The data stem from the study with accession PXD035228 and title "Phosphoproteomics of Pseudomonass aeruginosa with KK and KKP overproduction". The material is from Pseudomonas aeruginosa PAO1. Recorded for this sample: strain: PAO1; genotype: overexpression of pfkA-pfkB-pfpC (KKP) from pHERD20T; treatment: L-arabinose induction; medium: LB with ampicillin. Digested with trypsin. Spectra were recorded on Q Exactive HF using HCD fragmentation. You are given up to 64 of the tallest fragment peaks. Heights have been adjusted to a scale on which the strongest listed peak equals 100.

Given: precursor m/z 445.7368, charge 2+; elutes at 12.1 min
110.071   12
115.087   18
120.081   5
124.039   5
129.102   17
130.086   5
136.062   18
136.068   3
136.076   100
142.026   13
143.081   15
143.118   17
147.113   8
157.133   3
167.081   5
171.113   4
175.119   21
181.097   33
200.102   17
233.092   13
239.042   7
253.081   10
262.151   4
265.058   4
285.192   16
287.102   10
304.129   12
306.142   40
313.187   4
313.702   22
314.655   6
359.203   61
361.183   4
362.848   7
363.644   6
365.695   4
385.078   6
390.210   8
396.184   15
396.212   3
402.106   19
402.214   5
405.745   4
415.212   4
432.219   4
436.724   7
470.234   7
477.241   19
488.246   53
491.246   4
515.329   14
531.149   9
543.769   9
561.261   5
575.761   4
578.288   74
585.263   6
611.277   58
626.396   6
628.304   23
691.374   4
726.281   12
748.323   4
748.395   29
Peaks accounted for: 175.119 y1, 390.210 y4, 477.241 y5, 578.288 y6, 691.374 y7, 748.395 y8, 143.081 b2, 200.102 b3, 313.187 b4, 561.261 y6-NH3, 365.695 y8-H2O²⁺, 115.087 a2, 285.192 a4
Interpretation: AAGITSGSAR
Match confidence: secure
Modified residues: none
Formula: C35H63N13O14
Monoisotopic mass: 889.4617 Da
Error: -3.0 ppm
Share of listed intensity explained: 24%
Bond coverage: 6 of 9
Protein: Large ribosomal subunit protein uL11 (rplK, Q9HWC5)